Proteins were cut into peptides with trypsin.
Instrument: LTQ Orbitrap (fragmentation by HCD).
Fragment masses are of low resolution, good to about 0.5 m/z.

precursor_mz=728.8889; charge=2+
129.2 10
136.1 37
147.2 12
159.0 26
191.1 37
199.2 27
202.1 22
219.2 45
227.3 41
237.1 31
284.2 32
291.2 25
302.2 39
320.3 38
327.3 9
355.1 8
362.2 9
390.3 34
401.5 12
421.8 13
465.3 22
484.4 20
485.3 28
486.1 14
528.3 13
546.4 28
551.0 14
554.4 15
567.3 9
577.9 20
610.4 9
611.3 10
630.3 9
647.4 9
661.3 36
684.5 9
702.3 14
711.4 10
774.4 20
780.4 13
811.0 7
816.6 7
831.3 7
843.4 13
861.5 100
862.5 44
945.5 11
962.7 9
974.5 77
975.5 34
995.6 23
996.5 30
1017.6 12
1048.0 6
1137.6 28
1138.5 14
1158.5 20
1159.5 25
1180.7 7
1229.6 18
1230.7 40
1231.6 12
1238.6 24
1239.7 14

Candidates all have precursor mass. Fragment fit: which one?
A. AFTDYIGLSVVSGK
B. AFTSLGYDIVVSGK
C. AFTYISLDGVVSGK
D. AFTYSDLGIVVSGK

Choice C, AFTYISLDGVVSGK. Ion matches (b and y): 8 for A, 7 for B, 12 for C and 8 for D.

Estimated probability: 99%
Fragment assignments: y1-H2O at 129.2, immonium Y at 136.1, y1 at 147.2, a2 at 191.1, b2 at 219.2, y3 at 291.2, b3-H2O at 302.2, b3 at 320.3, y4 at 390.3, b4-H2O at 465.3, y6-H2O at 528.3, y6 at 546.4, y7 at 661.3, y8 at 774.4, y9 at 861.5, y9 13C at 862.5, y10 at 974.5, y10 13C at 975.5, y11 at 1137.6, y11 13C at 1138.5, y12 at 1238.6, y12 13C at 1239.7